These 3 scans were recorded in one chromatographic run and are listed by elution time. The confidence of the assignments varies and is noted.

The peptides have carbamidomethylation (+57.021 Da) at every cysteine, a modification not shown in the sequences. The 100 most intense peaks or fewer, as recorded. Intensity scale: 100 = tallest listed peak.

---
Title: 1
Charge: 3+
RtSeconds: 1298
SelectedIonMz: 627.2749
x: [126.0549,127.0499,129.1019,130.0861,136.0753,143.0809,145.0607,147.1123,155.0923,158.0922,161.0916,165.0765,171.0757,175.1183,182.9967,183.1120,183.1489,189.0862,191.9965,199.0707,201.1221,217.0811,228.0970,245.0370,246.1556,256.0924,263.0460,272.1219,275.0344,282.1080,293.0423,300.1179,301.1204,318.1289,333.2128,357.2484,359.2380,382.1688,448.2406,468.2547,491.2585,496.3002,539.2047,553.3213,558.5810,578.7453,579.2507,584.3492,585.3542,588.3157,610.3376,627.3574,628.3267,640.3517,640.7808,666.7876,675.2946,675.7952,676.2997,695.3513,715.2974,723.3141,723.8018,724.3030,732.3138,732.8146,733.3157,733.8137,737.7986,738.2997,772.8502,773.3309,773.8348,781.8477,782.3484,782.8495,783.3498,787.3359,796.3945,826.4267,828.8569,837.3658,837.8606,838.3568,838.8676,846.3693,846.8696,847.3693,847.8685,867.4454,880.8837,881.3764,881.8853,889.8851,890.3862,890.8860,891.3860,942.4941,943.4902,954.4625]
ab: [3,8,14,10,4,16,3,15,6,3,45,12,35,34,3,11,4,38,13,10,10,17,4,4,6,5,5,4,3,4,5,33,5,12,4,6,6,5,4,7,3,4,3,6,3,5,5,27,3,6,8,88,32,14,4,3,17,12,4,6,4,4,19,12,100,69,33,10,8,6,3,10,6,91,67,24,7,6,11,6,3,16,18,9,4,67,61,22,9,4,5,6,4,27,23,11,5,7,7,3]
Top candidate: unknown

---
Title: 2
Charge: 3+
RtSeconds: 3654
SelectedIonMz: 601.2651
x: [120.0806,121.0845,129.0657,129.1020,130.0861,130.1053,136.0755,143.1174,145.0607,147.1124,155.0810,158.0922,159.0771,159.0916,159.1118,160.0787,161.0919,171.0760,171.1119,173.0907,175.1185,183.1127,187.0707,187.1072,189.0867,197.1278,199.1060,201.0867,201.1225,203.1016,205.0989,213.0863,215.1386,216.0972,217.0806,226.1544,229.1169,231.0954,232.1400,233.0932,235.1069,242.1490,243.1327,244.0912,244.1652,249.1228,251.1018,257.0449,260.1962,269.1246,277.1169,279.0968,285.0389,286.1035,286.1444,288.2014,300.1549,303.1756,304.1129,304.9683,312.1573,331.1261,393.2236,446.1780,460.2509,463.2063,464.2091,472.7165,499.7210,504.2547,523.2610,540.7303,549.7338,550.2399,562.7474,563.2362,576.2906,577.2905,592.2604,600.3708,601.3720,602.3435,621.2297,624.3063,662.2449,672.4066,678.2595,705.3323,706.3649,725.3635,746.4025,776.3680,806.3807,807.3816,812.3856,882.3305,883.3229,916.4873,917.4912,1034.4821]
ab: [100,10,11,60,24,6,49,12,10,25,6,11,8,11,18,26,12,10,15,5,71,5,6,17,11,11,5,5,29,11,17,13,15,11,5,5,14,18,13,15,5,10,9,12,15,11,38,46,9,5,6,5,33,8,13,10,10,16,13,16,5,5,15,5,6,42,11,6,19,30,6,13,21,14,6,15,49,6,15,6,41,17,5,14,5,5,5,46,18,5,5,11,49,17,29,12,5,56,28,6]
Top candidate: no peptide assigned

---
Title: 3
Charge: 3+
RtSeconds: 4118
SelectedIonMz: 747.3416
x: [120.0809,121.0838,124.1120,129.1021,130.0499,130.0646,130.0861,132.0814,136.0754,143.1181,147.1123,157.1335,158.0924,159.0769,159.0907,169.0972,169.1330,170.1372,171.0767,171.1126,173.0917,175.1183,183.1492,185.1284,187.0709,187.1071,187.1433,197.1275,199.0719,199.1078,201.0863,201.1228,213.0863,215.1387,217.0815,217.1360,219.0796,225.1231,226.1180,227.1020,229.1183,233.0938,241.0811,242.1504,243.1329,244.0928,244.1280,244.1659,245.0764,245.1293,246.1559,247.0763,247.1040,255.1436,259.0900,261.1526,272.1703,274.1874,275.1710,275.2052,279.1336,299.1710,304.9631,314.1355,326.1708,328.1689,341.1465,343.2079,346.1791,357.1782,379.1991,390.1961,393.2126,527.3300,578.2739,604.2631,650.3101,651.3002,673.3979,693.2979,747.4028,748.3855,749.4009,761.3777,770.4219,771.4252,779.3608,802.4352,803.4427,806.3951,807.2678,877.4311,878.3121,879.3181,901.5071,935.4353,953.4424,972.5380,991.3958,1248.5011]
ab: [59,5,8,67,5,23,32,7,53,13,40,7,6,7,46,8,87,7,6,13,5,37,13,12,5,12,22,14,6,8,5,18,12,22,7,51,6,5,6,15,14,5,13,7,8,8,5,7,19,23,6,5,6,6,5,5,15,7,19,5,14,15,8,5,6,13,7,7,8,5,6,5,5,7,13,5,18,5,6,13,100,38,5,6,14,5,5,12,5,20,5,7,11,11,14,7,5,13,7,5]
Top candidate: unidentified

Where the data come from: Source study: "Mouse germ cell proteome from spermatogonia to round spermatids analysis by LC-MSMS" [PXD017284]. Species of origin: Mus musculus. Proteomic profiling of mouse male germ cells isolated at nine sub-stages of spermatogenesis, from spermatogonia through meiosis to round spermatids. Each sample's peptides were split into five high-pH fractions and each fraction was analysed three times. Sample details: material: male germ cells; fraction: fraction 1. The protein sample was treated with trypsin for digestion. Instrument used: Q Exactive HF. Fragmentation used: HCD.